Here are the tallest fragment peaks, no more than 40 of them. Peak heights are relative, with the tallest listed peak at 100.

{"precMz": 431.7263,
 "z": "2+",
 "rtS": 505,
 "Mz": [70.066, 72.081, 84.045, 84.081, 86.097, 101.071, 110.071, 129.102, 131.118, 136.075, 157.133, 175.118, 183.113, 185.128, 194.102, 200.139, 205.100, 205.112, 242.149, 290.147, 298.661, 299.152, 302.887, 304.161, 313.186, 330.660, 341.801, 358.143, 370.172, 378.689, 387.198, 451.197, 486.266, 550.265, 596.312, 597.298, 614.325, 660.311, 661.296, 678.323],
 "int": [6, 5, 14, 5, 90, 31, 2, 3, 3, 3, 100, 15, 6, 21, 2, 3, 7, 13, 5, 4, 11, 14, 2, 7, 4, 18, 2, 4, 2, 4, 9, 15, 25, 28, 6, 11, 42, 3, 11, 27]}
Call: ALQVM[+15.9949]ER (almost certain)
Chemical formula: C35H63N11O12S
Bond coverage: 5 of 6
From protein: Small ribosomal subunit protein mS27 (Mrps27, Q8BK72)
Precursor neutral mass: 861.438 Da
Stretches of unproven order: A1-L2
Fragment assignments:
72.081	imm V
84.045	imm E-H2O
86.097	imm L/I
101.071	imm Q
157.133	a2
175.118	y1
185.128	b2
242.149	LQ internal
304.161	y2
313.186	b3
330.660	y5-H2O 2+
387.198	y6-H2O 2+
451.197	y3
486.266	y4-CH4SO
550.265	y4
614.325	y5-CH4SO
660.311	y5-H2O
661.296	y5-NH3
678.323	y5

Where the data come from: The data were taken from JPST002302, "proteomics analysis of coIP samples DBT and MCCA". The specimen is from Mus musculus. Experimental condition: genotype: wild type; treatment: IgG control pull-down. Protease used: trypsin. Recorded with HCD fragmentation (instrument: Q Exactive).